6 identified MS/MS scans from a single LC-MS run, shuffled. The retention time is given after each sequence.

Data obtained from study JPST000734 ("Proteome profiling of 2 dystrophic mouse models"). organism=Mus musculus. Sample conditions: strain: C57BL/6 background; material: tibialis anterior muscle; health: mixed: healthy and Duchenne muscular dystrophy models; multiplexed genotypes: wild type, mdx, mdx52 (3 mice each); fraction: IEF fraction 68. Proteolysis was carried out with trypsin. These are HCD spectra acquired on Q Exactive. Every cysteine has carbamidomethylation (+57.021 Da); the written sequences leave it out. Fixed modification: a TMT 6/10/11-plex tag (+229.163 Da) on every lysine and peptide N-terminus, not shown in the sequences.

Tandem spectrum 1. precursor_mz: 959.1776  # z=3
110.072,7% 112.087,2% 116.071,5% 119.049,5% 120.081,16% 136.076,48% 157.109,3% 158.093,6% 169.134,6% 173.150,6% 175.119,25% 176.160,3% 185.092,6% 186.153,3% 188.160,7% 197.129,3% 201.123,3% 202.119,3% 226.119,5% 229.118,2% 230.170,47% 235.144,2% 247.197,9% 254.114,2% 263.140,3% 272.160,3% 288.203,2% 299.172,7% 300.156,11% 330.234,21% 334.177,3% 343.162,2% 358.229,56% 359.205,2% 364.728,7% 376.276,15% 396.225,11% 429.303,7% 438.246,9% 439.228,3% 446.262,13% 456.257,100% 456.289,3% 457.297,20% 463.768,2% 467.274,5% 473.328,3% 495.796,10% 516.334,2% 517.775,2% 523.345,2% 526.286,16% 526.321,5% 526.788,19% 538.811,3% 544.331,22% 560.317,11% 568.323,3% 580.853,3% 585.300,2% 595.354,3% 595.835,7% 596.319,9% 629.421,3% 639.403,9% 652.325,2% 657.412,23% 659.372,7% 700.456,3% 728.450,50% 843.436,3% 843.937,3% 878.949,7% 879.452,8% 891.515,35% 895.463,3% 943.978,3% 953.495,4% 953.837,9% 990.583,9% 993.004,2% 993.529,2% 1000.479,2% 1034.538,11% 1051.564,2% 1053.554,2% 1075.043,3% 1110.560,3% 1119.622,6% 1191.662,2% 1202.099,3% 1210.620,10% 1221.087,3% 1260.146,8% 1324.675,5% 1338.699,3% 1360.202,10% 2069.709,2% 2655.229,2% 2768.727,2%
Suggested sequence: QVSLAYVEAAGYLTEPVNREPPSR
How sure: confident
Peak identities: 112.087 = immonium R-NH3; 136.076 = immonium Y; 157.109 = y1-H2O; 158.093 = y1-NH3; 169.134 = int PV-CO; 175.119 = y1; 185.092 = int PS; 197.129 = int PV; 201.123 = int SL; 229.118 = int VE; 230.170 = intact tag; 235.144 = int YV-CO; 263.140 = int YV; 272.160 = int SLA; 300.156 = int VEA; 330.234 = a1; 334.177 = int AYV; 358.229 = b1; 359.205 = y3; 429.303 = a2; 438.246 = y4-H2O; 439.228 = y4-NH3; 456.257 = y4; 457.297 = b2; 467.274 = int PVNR; 516.334 = a3; 517.775 = y9-NH3^2; 526.286 = y9^2; 526.321 = b3-H2O; 526.788 = y9^2 isotope; 544.331 = b3; 585.300 = y5; 596.319 = int PVNRE; 629.421 = a4; 639.403 = b4-H2O; 657.412 = b4; 700.456 = a5; 728.450 = b5; 843.436 = y15^2; 843.937 = y15^2 isotope; 878.949 = y16^2; 879.452 = y16^2 isotope; 891.515 = b6; 953.495 = parent-NH3^3; 953.837 = parent-NH3^3 isotope; 990.583 = b7; 993.004 = y18^2; 1034.538 = y9-NH3; 1051.564 = y9; 1119.622 = b8
Recorded at 52.3 min

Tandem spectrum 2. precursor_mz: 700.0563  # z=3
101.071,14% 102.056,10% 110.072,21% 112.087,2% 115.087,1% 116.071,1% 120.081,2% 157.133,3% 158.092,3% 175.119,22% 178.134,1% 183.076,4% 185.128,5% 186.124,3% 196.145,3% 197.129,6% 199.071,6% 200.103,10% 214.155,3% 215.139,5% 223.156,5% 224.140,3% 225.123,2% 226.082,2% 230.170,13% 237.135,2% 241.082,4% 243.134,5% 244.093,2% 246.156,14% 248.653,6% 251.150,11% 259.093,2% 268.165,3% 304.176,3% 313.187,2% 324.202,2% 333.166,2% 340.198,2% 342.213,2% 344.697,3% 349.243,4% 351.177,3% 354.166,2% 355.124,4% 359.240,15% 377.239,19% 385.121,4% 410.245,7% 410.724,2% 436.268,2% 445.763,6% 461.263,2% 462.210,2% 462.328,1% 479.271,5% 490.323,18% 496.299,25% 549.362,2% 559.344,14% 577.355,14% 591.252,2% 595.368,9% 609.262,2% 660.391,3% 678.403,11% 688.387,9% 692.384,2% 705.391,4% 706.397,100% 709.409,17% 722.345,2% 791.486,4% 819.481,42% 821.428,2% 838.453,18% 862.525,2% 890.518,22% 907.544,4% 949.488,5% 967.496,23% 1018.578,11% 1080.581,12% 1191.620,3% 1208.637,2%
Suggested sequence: FLSELAQLEENVHLAR
How sure: confident
Peak identities: 101.071 = immonium Q; 102.056 = immonium E; 110.072 = immonium H; 112.087 = immonium R-NH3; 120.081 = immonium F; 157.133 = int LA-CO; 158.092 = y1-NH3; 175.119 = y1; 185.128 = int LA; 200.103 = int AQ; 215.139 = int EL-CO; 223.156 = int HL-CO; 225.123 = int EL-H2O; 226.082 = int EN-H2O; 230.170 = intact tag; 237.135 = int VH; 241.082 = int EE-H2O; 243.134 = int EL; 244.093 = int EN; 246.156 = y2; 248.653 = y4^2; 251.150 = int HL; 259.093 = int EE; 313.187 = int LAQ; 342.213 = y3-NH3; 349.243 = a1; 351.177 = int NVH; 359.240 = y3; 377.239 = b1; 410.724 = y7-H2O^2; 462.328 = a2; 479.271 = y4-NH3; 490.323 = b2; 496.299 = y4; 549.362 = a3; 559.344 = b3-H2O; 577.355 = b3; 595.368 = y5; 678.403 = a4; 688.387 = b4-H2O; 692.384 = y6-NH3; 706.397 = b4; 709.409 = y6; 791.486 = a5; 819.481 = b5; 821.428 = y7-NH3; 838.453 = y7; 862.525 = a6; 890.518 = b6; 949.488 = y8-H2O; 967.496 = y8; 1018.578 = b7; 1080.581 = y9; 1191.620 = y10-NH3; 1208.637 = y10
Recorded at 58.5 min

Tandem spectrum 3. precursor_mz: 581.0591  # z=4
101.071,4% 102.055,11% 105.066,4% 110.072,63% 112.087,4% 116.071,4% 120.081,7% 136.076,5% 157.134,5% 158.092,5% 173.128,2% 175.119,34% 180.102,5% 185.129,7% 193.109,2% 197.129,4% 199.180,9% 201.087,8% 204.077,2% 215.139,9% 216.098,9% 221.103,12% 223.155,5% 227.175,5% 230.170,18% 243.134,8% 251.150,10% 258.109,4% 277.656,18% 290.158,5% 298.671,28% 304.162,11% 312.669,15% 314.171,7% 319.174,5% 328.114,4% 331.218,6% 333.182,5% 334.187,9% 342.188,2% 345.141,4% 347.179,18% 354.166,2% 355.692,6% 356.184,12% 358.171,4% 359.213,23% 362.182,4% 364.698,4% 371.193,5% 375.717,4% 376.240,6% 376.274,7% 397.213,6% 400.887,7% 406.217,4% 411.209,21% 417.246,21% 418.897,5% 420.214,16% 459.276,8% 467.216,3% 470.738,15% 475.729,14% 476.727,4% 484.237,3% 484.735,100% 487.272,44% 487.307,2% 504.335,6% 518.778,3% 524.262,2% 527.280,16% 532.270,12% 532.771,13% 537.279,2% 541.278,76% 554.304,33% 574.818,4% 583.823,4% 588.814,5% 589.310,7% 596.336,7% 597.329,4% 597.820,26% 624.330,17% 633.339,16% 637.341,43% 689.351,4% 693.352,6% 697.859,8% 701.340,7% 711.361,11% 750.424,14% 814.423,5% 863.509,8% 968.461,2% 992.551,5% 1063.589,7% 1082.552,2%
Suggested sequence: EQHSQELLAELLM[+15.9949]HLER
How sure: confident
Peak identities: 101.071 = immonium Q; 102.055 = immonium E; 110.072 = immonium H; 112.087 = immonium R-NH3; 157.134 = int LA-CO; 158.092 = y1-NH3; 175.119 = y1; 185.129 = int LA; 199.180 = int LL-CO; 201.087 = int AE; 215.139 = int EL-CO; 216.098 = int SQ; 223.155 = int HL-CO; 227.175 = int LL; 230.170 = intact tag; 243.134 = int EL; 251.150 = int HL; 258.109 = int QE; 277.656 = y4^2; 304.162 = y2; 312.669 = b3^2; 314.171 = int LAE; 331.218 = a1; 345.141 = int SQE; 347.179 = b4-H2O^2; 356.184 = b4^2; 359.213 = b1; 371.193 = int QEL; 411.209 = b5-H2O^2; 417.246 = y3; 420.214 = b5^2; 459.276 = a2; 475.729 = b6-H2O^2; 484.735 = b6^2; 487.272 = b2; 532.270 = b7-H2O^2; 532.771 = b7-H2O^2 isotope; 537.279 = y4-NH3; 541.278 = b7^2; 554.304 = y4; 588.814 = b8-H2O^2; 589.310 = b8-NH3^2; 596.336 = a3; 597.820 = b8^2; 624.330 = b3; 633.339 = b9^2; 637.341 = y5-CH4SO; 689.351 = b10-NH3^2; 693.352 = b4-H2O; 697.859 = b10^2; 701.340 = y5; 711.361 = b4; 750.424 = y6-CH4SO; 814.423 = y6; 863.509 = y7-CH4SO; 968.461 = b6; 992.551 = y8-CH4SO; 1063.589 = y9-CH4SO
Recorded at 55.3 min

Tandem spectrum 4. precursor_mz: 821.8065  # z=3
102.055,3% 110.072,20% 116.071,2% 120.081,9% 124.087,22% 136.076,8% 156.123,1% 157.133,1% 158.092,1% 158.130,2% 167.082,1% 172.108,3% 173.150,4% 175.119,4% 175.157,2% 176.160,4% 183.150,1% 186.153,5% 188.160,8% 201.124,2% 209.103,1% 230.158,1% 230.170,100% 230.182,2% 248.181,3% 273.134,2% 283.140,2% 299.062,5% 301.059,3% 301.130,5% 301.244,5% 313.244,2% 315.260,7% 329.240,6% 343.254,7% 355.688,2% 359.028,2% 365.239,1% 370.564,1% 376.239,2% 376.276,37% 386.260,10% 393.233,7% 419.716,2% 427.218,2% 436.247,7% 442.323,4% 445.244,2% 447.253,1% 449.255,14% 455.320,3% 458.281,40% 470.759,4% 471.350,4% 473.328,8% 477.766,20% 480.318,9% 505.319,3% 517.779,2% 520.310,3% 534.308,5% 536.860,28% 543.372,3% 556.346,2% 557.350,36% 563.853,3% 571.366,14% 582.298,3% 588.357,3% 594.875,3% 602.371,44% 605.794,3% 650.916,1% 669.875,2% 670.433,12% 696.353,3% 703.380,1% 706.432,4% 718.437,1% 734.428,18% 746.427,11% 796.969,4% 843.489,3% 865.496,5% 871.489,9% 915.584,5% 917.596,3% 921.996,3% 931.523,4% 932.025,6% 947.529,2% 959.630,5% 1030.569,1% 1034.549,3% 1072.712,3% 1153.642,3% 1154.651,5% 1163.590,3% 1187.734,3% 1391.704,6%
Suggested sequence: IDIYHYELDIKPEK
How sure: confident
Peak identities: 102.055 = immonium E; 110.072 = immonium H; 136.076 = immonium Y; 230.170 = intact tag; 273.134 = int YH-CO; 301.130 = int YH; 315.260 = a1; 343.254 = b1; 376.276 = y1; 436.247 = b5^2; 455.320 = int KP; 458.281 = b2; 471.350 = int IK; 480.318 = y4^2; 505.319 = y2; 517.779 = b6^2; 536.860 = y5^2; 543.372 = a3; 571.366 = b3; 582.298 = b7^2; 602.371 = y3; 650.916 = y7^2; 696.353 = b9^2; 706.432 = y8-H2O^2; 734.428 = b4; 796.969 = y9^2; 843.489 = a5; 865.496 = y10^2; 871.489 = b5; 931.523 = b11^2; 932.025 = b11^2 isotope; 959.630 = y4; 1034.549 = b6; 1072.712 = y5; 1163.590 = b7; 1187.734 = y6; 1391.704 = b9
Recorded at 49.9 min

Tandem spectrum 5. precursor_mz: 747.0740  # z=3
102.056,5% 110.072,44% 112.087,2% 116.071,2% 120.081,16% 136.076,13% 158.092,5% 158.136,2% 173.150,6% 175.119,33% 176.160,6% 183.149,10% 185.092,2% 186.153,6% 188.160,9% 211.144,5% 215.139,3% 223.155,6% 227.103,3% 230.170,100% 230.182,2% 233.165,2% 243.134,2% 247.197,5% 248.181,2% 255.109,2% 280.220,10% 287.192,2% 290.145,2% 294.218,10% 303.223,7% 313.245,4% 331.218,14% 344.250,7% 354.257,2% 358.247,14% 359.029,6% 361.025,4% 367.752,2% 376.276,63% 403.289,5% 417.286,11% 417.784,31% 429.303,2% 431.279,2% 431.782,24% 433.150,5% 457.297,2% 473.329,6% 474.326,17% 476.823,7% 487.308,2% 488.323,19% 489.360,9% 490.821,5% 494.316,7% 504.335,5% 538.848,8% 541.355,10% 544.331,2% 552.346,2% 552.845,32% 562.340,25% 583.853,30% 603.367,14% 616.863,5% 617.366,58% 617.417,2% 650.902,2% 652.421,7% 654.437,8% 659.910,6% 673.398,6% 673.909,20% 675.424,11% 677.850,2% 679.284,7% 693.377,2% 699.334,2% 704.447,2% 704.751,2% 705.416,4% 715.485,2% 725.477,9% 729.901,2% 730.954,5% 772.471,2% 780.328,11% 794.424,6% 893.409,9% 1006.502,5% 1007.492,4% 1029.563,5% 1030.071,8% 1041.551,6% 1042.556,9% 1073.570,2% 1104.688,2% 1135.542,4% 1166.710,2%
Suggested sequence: KQFLEELLTTQCDR
How sure: confident
Peak identities: 102.056 = immonium E; 112.087 = immonium R-NH3; 120.081 = immonium F; 158.092 = y1-NH3; 175.119 = y1; 230.170 = intact tag; 290.145 = y2; 294.218 = b1^2; 358.247 = b2^2; 431.782 = b3^2; 433.150 = y3-NH3; 488.323 = b4^2; 544.331 = b5-NH3^2; 552.845 = b5^2; 617.366 = b6^2; 673.909 = b7^2; 679.284 = y5; 715.485 = b2; 780.328 = y6; 893.409 = y7; 1006.502 = y8; 1104.688 = b5; 1135.542 = y9
Recorded at 53.7 min

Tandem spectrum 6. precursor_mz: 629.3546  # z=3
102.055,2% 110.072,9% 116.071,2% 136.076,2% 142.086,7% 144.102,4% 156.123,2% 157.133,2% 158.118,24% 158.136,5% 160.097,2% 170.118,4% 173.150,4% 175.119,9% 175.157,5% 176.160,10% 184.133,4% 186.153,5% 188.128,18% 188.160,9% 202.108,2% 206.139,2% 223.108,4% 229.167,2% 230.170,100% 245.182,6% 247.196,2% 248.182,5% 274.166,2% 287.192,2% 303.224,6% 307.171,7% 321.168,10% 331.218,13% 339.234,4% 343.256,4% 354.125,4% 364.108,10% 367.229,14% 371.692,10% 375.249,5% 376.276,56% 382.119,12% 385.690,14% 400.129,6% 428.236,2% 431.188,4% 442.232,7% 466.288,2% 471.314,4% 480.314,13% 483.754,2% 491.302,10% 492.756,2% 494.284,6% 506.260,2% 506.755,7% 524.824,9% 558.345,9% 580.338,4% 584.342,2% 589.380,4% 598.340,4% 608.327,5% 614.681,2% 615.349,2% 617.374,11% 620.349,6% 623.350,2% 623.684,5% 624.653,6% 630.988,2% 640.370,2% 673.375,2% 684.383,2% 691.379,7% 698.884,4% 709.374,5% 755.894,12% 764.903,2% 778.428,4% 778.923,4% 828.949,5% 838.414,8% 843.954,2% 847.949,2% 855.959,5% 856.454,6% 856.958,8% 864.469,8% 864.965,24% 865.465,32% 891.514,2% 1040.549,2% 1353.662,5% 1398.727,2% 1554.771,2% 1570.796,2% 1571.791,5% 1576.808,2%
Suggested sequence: TYNTEKAEDK
How sure: confident
Peak identities: 102.055 = immonium E; 136.076 = immonium Y; 230.170 = intact tag; 303.224 = a1; 331.218 = b1; 376.276 = y1; 466.288 = a2; 491.302 = y2; 494.284 = b2; 524.824 = y5^2; 558.345 = int EKA; 598.340 = b6^2; 608.327 = b3; 620.349 = y3; 623.350 = parent-H2O^3; 623.684 = parent-NH3^3; 673.375 = y4-H2O; 691.379 = y4; 709.374 = b4; 755.894 = b9^2; 778.428 = y9^2; 778.923 = y9^2 isotope; 838.414 = b5
Recorded at 22.6 min